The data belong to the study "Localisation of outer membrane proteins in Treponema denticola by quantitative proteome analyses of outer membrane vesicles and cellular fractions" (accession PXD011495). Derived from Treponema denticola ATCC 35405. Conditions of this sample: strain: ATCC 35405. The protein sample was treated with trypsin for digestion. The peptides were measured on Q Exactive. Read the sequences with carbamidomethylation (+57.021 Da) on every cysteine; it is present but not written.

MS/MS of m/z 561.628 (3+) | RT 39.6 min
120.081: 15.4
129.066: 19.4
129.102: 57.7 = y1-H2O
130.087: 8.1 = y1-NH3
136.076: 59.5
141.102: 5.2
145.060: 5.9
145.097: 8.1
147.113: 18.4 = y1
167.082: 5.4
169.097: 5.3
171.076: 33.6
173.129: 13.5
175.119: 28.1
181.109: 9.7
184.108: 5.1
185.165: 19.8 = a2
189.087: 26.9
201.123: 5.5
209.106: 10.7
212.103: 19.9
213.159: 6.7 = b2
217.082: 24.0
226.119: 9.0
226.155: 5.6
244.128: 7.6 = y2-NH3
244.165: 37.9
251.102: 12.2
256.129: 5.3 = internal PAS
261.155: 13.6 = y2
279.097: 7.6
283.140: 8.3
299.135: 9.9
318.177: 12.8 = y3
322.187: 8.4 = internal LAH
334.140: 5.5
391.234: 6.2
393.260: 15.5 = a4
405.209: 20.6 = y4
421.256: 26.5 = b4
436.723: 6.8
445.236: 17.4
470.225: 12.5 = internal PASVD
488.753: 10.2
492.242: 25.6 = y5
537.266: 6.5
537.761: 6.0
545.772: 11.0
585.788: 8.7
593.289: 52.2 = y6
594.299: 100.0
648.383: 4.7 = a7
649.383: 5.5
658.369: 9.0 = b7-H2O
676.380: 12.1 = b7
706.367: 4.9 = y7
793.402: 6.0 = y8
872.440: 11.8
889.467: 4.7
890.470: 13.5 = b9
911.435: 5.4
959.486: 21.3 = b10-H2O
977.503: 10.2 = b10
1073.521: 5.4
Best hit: VLAHPASVDSITSSGNK
Estimated probability: 0.99
Modifications: none | Formula: C71H119N21O26 | Calculated monoisotopic mass: 1681.8635 Da | Backbone bonds with an ion: 11 of 16 | Protein match: Histidine ammonia-lyase (hutH, Q73Q56) | Location: 398-414 | Species: Treponema denticola | Neutral mass: 1681.862 Da | Residues whose order the peaks leave open: V1-L2, A3-H4, P5-S7, V8-D9